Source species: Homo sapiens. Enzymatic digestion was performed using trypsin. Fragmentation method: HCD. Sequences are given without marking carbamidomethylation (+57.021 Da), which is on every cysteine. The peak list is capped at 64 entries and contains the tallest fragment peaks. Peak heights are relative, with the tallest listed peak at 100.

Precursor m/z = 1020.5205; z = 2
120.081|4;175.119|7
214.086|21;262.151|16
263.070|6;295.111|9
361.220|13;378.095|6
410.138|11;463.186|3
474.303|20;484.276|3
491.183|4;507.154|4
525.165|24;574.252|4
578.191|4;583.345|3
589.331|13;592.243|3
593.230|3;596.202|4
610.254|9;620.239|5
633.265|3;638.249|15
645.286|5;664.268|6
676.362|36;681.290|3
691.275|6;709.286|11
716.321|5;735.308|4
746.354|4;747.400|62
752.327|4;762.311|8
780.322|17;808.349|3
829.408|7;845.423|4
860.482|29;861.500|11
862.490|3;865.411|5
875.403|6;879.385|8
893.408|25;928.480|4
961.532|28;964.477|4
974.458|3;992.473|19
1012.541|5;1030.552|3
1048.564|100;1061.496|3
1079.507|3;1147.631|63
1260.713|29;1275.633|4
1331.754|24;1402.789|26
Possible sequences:
1) FM[Oxidation]DDIAALVSTIASDIVSR, probability 99%
Elemental formula: C88H146N22O31S
Precursor mass error: +1.0 ppm
Protein: Dedicator of cytokinesis protein 7 (DOCK7, Q96N67)
Taxon: Homo sapiens
Precursor neutral mass: 2039.026 Da
Order taken from the database: F1-M2
Peak assignments: 120.081 -> immonium F, 175.119 -> y1, 262.151 -> y2, 263.070 -> M[Oxidation]D internal, 295.111 -> b2, 361.220 -> y3, 378.095 -> M[Oxidation]DD internal, 410.138 -> b3, 474.303 -> y4, 491.183 -> M[Oxidation]DDI internal, 507.154 -> b4-H2O, 525.165 -> b4, 574.252 -> b5-CH4SO, 589.331 -> y5, 610.254 -> a5, 620.239 -> b5-H2O, 638.249 -> b5, 645.286 -> b6-CH4SO, 676.362 -> y6, 681.290 -> a6, 691.275 -> b6-H2O, 709.286 -> b6, 716.321 -> b7-CH4SO, 747.400 -> y7, 752.327 -> a7, 762.311 -> b7-H2O, 780.322 -> b7, 829.408 -> b8-CH4SO, 860.482 -> y8, 865.411 -> a8, 875.403 -> b8-H2O, 893.408 -> b8, 928.480 -> b9-CH4SO, 961.532 -> y9, 964.477 -> a9, 974.458 -> b9-H2O, 992.473 -> b9, 1030.552 -> y10-H2O, 1048.564 -> y10, 1061.496 -> b10-H2O, 1079.507 -> b10, 1147.631 -> y11, 1260.713 -> y12, 1275.633 -> b12-H2O, 1331.754 -> y13, 1402.789 -> y14